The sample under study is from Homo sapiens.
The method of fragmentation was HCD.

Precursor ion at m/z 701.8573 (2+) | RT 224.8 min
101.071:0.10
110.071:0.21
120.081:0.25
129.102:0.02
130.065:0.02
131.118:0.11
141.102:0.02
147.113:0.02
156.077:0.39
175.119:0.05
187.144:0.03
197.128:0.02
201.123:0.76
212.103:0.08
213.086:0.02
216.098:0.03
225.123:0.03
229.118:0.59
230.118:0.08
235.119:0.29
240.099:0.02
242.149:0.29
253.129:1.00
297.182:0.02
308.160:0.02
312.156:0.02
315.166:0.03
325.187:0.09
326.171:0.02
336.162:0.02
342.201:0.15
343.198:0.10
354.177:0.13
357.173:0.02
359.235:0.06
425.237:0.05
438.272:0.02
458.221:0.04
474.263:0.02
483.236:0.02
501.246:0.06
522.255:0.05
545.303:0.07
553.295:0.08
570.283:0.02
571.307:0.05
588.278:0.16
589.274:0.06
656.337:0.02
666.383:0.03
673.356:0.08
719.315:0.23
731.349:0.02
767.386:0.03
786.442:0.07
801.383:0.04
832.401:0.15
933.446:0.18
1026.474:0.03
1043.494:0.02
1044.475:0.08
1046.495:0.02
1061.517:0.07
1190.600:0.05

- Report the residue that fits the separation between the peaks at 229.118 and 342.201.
  A difference of 113.083 is observed; it matches leucine or isoleucine (L/I), residue mass 113.084.

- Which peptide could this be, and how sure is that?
  DILQTIMSFTPH (0.99)

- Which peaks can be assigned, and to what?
  * 156.077 = y1
* 253.129 = y2
* 354.177 = y3
* 501.246 = y4
* 588.278 = y5
* 719.315 = y6
* 832.401 = y7
* 933.446 = y8
* 1061.517 = y9
* 229.118 = b2
* 342.201 = b3
* 571.307 = b5
* 235.119 = y2-H2O
* 336.162 = y3-H2O
* 483.236 = y4-H2O
* 458.221 = y8-H2O(2+)
* 1043.494 = y9-H2O
* 1044.475 = y9-NH3
* 522.255 = y9-H2O(2+)
* 553.295 = b5-H2O
* 666.383 = b6-H2O
* 201.123 = a2
* 242.149 = internal LQ
* 325.187 = internal LQT-H2O
* 343.198 = internal LQT
* 101.071 = immonium Q
* 110.071 = immonium H
* 120.081 = immonium F

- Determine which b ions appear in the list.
  b2, b3 and b5.